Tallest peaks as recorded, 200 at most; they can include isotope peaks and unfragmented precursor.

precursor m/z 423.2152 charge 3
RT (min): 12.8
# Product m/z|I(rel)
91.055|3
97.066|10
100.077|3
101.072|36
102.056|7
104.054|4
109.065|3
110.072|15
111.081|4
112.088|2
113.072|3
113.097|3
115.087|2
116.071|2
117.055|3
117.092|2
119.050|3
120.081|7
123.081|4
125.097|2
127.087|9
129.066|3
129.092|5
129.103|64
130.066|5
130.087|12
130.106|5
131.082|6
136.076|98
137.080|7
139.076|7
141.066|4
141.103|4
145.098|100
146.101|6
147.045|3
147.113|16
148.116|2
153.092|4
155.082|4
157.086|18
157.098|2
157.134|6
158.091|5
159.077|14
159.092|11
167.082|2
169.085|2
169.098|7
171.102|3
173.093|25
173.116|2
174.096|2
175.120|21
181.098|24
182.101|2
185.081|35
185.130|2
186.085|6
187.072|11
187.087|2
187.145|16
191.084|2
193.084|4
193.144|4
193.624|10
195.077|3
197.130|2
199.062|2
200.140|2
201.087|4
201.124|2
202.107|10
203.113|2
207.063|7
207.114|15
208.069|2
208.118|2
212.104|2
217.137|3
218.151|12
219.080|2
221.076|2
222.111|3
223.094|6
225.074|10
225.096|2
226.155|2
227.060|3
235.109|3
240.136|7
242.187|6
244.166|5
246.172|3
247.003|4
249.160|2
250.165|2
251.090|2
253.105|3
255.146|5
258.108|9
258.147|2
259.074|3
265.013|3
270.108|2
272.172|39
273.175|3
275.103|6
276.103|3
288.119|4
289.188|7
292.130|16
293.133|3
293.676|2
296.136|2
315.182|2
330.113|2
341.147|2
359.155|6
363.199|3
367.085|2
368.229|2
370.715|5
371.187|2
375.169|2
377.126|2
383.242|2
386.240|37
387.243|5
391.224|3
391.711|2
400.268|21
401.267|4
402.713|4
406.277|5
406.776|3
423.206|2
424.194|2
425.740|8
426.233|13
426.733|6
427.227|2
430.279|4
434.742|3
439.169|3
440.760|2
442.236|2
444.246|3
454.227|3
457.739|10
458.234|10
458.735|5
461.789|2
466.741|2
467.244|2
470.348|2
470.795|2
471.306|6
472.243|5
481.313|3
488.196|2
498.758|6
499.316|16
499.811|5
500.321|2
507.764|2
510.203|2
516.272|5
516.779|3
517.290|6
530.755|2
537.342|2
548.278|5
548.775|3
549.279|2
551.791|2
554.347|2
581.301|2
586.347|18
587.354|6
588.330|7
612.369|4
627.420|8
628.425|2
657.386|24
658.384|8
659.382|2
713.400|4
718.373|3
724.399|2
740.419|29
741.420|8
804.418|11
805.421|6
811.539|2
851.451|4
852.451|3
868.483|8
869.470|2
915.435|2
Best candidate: TAYQM[+15.9949]AWKPR
Confidence: confident, 99%
Runners-up: none found
Modifications: oxidation on M5
Chemical formula: C57H86N16O15S
Theoretical neutral mass: 1266.6179 Da
Error: +4.6 ppm
Cleavages seen: 8 of 9
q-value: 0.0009
Taxon: Nitrospira moscoviensis
Measured neutral mass: 1266.624 Da
Specificity: one end was not made by the enzyme
Order taken from the database: T1-A2
What each peak is: 101.07 = immonium Q, 104.05 = immonium M, 112.09 = immonium R-NH3, 136.08 = immonium Y, 137.08 = immonium Y+i, 145.10 = a2, 146.10 = a2+i, 155.08 = b2-H2O, 159.09 = immonium W, 173.09 = b2, 174.10 = b2+i, 175.12 = y1, 255.15 = y2-NH3, 272.17 = y2, 273.18 = y2+i, 293.68 = y4^2, 370.72 = y6-CH4SO^2, 383.24 = y3-NH3, 400.27 = y3, 401.27 = y3+i, 402.71 = y6^2, 434.74 = y7-CH4SO^2, 439.17 = int. YQM[+15.9949], 458.23 = y7-NH3^2, 458.74 = y7-NH3^2+i, 466.74 = y7^2, 467.24 = y7^2+i, 510.20 = int. AYQM[+15.9949], 548.28 = y8^2, 548.78 = y8^2+i, 549.28 = y8^2+2i, 586.35 = y4, 587.35 = y4+i, 657.39 = y5, 658.38 = y5+i, 659.38 = y5+2i, 740.42 = y6-CH4SO, 741.42 = y6-CH4SO+i, 804.42 = y6, 805.42 = y6+i, 868.48 = y7-CH4SO

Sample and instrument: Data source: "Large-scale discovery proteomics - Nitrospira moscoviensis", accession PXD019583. Material from Nitrospira moscoviensis was analysed. The sample: strain: M-1; genome: NZ_CP011801.1; material: cells; medium: NOB mineral salts medium with nitrite; setting: membrane bioreactor, steady state; extract: membrane protein fraction (DDM solubilised). Cleavage enzyme: trypsin. Instrument of acquisition: Q Exactive.